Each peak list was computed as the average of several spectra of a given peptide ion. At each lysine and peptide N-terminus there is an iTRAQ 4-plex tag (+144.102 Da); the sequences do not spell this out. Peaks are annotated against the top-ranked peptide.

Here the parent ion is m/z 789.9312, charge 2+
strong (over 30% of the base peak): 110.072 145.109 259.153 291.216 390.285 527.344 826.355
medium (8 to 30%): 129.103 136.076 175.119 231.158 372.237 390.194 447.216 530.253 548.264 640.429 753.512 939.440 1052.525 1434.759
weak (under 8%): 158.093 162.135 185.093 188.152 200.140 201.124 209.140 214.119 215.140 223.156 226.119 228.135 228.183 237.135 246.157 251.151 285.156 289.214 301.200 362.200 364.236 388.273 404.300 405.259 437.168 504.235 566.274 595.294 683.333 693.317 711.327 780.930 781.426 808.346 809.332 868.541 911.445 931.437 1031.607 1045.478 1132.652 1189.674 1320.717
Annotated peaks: y1 +K at 291.216, y2 +V at 390.285, y3 +H at 527.344, y4 +I at 640.429, y5 +I at 753.512, y6 +D at 868.541, y7 +Y at 1031.607, y8 +T at 1132.652, y9 +G at 1189.674, y10 +M at 1320.717, b1 +N at 259.153, b2 +M at 390.194, b3 +G at 447.216, b4 +T at 548.264, b5 +Y at 711.327, b6 +D at 826.355, b7 +I at 939.440, b8 +I at 1052.525, b9(2+) +H at 595.294, b4-H2O at 530.253, b5-H2O at 693.317, b6-H2O at 808.346, b6-NH3 at 809.332, a1 at 231.158, a2 at 362.200, a5 at 683.333, a7 at 911.445, p-H2O(2+) at 780.930, p-NH3(2+) at 781.426, internal-HV-CO at 209.140, internal-IH-CO at 223.156, internal-HV at 237.135, internal-IH at 251.151, internal-IIH at 364.236, internal-GTYD at 437.168, imm(H) at 110.072, imm(Y) at 136.076, cleaved tag at 145.109
Proposed sequence: NMGTYDIIHVK
Chance of being right: 99%
Mods: only the fixed ones
Elemental formula: C65[13C]6H115N17[15N]2O19S
Cleavages seen: 10 of 10
Order not shown by the fragments: none

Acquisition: Species of origin: Plasmodium falciparum. Fragmentation | HCD.